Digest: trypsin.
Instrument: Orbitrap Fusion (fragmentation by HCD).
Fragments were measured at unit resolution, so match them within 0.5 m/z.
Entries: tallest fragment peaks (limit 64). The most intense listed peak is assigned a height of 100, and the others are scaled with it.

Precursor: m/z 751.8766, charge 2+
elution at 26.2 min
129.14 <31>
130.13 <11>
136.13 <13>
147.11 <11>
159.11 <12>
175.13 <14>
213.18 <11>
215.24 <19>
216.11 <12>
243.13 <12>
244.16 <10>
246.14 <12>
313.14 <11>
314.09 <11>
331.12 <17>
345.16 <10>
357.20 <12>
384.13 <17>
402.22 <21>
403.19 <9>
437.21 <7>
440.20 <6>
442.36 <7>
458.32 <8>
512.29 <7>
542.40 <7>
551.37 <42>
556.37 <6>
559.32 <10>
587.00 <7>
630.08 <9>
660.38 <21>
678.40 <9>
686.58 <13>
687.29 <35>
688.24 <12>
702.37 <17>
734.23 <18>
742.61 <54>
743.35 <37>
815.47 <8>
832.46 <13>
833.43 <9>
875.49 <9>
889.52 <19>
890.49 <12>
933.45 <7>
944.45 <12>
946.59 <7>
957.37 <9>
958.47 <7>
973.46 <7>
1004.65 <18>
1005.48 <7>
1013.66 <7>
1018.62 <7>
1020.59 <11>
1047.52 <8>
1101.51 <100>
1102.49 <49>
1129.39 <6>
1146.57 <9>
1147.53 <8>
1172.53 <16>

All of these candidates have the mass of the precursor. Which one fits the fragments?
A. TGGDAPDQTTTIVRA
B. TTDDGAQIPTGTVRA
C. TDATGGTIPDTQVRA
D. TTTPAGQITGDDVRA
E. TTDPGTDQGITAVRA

Answer: A

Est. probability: 0.99
Assignments: 159.11 is b2 | 216.11 is b3 | 246.14 is y2 | 313.14 is b4-H2O | 331.12 is b4 | 345.16 is y3 | 384.13 is b5-H2O | 402.22 is b5 | 440.20 is y4-H2O | 458.32 is y4 | 551.37 is y10^2+ | 559.32 is y5 | 587.00 is y11^2+ | 660.38 is y6 | 742.61 is precursor-H2O^2+ | 815.47 is a9 | 889.52 is y8 | 890.49 is y8 iso1 | 944.45 is b10 | 1004.65 is y9 | 1005.48 is y9 iso1 | 1101.51 is y10 | 1102.49 is y10 iso1 | 1172.53 is y11